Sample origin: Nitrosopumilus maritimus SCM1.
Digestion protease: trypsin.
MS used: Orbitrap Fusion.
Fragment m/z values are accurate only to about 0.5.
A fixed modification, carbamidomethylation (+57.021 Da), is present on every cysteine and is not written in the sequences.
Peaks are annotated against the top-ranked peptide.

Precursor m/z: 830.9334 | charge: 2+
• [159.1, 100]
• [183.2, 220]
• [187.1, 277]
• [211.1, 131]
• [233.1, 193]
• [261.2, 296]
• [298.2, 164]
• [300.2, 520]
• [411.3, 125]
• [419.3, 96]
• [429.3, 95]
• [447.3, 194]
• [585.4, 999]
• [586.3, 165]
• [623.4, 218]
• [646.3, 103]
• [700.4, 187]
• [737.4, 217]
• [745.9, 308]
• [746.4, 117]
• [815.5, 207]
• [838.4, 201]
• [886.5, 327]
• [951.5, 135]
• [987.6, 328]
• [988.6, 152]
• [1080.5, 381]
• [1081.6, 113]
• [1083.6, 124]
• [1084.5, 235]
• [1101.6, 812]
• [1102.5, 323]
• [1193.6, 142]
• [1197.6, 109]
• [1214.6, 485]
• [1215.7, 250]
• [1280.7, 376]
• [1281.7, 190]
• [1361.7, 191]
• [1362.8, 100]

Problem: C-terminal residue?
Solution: Residue: arginine (R).

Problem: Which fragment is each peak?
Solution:
159.1	a2
187.1	b2
300.2	b3
419.3	a4
429.3	b4-H2O
447.3	b4
585.4	y5
586.3	y5 13C
646.3	a6
700.4	y6
815.5	y7
886.5	y8
987.6	y9
988.6	y9 13C
1083.6	y10-H2O
1084.5	y10-NH3
1101.6	y10
1102.5	y10 13C
1197.6	y11-NH3
1214.6	y11
1215.7	y11 13C
1361.7	y12
1362.8	y12 13C

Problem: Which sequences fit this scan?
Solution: SVLFLNTADDPAIER [firm]

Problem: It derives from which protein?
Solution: A-type ATP synthase subunit B (atpB, A9A2Q9), residues 211 to 225.